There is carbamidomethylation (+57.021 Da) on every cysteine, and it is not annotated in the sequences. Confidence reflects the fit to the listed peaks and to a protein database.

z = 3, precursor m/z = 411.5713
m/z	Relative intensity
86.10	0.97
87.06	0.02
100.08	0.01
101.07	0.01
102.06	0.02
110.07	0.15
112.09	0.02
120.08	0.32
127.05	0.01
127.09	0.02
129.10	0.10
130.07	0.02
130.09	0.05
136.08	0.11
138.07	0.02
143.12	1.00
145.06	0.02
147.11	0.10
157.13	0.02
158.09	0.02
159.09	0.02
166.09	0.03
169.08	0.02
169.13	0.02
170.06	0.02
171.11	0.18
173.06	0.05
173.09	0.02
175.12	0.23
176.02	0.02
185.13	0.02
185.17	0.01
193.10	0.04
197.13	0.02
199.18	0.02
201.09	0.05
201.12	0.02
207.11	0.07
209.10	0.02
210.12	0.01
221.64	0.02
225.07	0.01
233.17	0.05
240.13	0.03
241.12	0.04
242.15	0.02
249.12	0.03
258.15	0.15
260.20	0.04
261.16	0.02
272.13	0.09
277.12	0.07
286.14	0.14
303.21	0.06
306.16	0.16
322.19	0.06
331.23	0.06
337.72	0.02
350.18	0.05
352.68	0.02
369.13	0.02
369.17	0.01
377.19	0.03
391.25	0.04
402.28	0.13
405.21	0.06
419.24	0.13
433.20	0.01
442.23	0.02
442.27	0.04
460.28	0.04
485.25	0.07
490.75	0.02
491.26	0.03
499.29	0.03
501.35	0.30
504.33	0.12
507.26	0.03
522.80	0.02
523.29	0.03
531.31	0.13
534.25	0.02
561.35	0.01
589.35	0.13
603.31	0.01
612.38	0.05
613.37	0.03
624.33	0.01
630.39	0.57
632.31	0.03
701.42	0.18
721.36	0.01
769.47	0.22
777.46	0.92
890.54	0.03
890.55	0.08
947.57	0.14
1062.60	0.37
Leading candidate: AVN[Deamidated]GLFEVVKR
Est. probability: 99%
Modifications: deamidation on N3 | Elemental formula: C56H93N15O16 | Monoisotopic mass: 1231.6925 Da | Precursor error: -0.3 ppm | Explained intensity: 66% | Bond coverage: 9 of 10 | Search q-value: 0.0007 | Measured neutral mass: 1231.692 Da | Order not fixed by the main ion series: A1-V2
Fragment assignments: 175.12 -> y1; 303.21 -> y2; 402.28 -> y3; 501.35 -> y4; 630.39 -> y5; 777.46 -> y6; 890.55 -> y7; 947.57 -> y8; 1062.60 -> y9; 171.11 -> b2; 286.14 -> b3; 603.31 -> b6; 158.09 -> y1-NH3; 612.38 -> y5-H2O; 613.37 -> y5-NH3; 522.80 -> y9-H2O++; 523.29 -> y9-NH3++; 143.12 -> a2; 258.15 -> a3; 145.06 -> internal-N[Deamidated]G-CO; 173.06 -> internal-N[Deamidated]G; 233.17 -> internal-LF-CO; 249.12 -> internal-FE-CO; 261.16 -> internal-LF; 272.13 -> internal-VN[Deamidated]G; 277.12 -> internal-FE; 86.10 -> imm L/I; 102.06 -> imm E; 112.09 -> imm R-NH3; 120.08 -> imm F

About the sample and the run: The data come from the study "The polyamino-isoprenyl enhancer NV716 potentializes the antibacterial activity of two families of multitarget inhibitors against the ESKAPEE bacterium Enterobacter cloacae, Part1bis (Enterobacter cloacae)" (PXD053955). The material is from Enterobacter cloacae. Recorded for this sample: strain: ATCC 23355; material: cell lysate; extract: streptavidin enrichment of click-labelled proteins. The protein sample was treated with trypsin for digestion. The instrument in this experiment was Q Exactive Plus. The peak lists were processed by MaxQuant, which moves fragments of known charge to their 1+ m/z.